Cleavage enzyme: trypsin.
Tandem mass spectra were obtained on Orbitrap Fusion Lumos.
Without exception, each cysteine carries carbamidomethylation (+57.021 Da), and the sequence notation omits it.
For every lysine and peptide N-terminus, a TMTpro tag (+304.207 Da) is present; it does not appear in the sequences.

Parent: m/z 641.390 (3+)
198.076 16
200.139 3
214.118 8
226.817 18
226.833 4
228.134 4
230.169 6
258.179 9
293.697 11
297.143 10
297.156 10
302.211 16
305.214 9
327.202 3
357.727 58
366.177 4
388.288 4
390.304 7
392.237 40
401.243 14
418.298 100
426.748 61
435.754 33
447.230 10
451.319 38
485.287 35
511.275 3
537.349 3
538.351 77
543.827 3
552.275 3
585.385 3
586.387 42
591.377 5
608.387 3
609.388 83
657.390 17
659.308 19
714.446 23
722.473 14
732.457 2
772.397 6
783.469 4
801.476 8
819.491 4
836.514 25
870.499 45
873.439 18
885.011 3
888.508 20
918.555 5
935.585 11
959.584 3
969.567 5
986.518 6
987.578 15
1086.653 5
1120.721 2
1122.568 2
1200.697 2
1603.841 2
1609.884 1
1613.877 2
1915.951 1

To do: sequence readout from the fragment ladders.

The precursor at m/z 641.390, charge 3+, has a neutral mass of 1921.148 Da.

y series, C-terminal end first, starting from the mass of water plus a proton (19.018):
y1 451.319: +432.301 = K(+304.21)
y2 538.351: +87.032 = S
y3 609.388: +71.037 = A
y4 722.473: +113.085 = L/I
y5 836.514: +114.041 = N
y6 935.585: +99.071 = V
Mass difference, last y ion to MH+: 986.57 = a stretch of undetermined residues

b series (read from the N-terminus; start 1.007, a proton):
b1 418.298: +417.291 = L/I with the terminal +304.21
b3 586.387: +168.089 = a gap consistent with A + P
b4 714.446: +128.059 = Q
b5 801.476: +87.030 = S
b6 888.508: +87.032 = S
b7 987.578: +99.070 = V
b8 1086.653: +99.075 = V
b9 1200.697: +114.044 = N

Combined: L[168.089]QSSVVNLASK. These steps give only the mass of each gap. I and L are not distinguished.

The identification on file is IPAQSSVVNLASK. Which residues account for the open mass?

168.089 Da is PA, whose residues add up to 168.090.
Calculated mass 1921.149 Da; observed 1921.148 Da.

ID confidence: 99%
Peak identities: 200.139 is internal NL-CO; 214.118 is internal VN; 228.134 is internal NL; 297.156 is internal PAQ; 305.214 is tag ion; 327.202 is internal VNL; 390.304 is a(1); 418.298 is b(1); 451.319 is y(1); 538.351 is y(2); 586.387 is b(3); 591.377 is y(3)-H2O; 609.388 is y(3); 714.446 is b(4); 722.473 is y(4); 783.469 is b(5)-H2O; 801.476 is b(5); 819.491 is y(5)-NH3; 836.514 is y(5); 870.499 is b(6)-H2O; 888.508 is b(6); 918.555 is y(6)-NH3; 935.585 is y(6); 959.584 is a(7); 969.567 is b(7)-H2O; 987.578 is b(7); 1086.653 is b(8); 1200.697 is b(9)